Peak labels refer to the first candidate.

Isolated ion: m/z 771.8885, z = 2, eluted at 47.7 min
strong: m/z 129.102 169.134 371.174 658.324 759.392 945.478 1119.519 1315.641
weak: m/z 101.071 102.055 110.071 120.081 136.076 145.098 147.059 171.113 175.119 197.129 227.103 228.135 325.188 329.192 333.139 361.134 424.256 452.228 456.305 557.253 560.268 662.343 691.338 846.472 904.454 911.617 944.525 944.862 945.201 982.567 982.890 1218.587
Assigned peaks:
mz,ion
175.119,y1 +R
329.192,y3 +GP
662.343,y5 +WF
759.392,y6 +P
945.478,y7 +W
1119.519,y8 +C(pam)
560.268,y8²⁺
1218.587,y9 +V
1315.641,y10 +P
658.324,y10²⁺
228.135,b3 +GGI
325.188,b4 +P
424.256,b5 +V
169.134,internal-PV-CO
171.113,internal-GI
197.129,internal-PV
333.139,internal-C(pam)W-CO
361.134,internal-C(pam)W
371.174,internal-PVC(pam)
557.253,internal-PVC(pam)W
120.081,Imm-F
Interpretation: GGIPVC(pam)WPWFGPR (0.90)
Formula: C75H103N19O15S | Calculated mass: 1541.7602 Da | Mass error: +1.5 ppm | Matched intensity: 73% | Organism: Akkermansia muciniphila | Residues the ladder does not order: G1-I3, W9-F10, G11-P12

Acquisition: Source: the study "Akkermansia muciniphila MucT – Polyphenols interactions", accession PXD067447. organism=Akkermansia muciniphila ATCC BAA-835. Conditions of this sample: strain: MucT (ATCC BAA-835); material: cells; medium: basal medium; treatment: vehicle control; time: 12 h. Cleaved with trypsin. These are HCD spectra acquired on Orbitrap Exploris 480.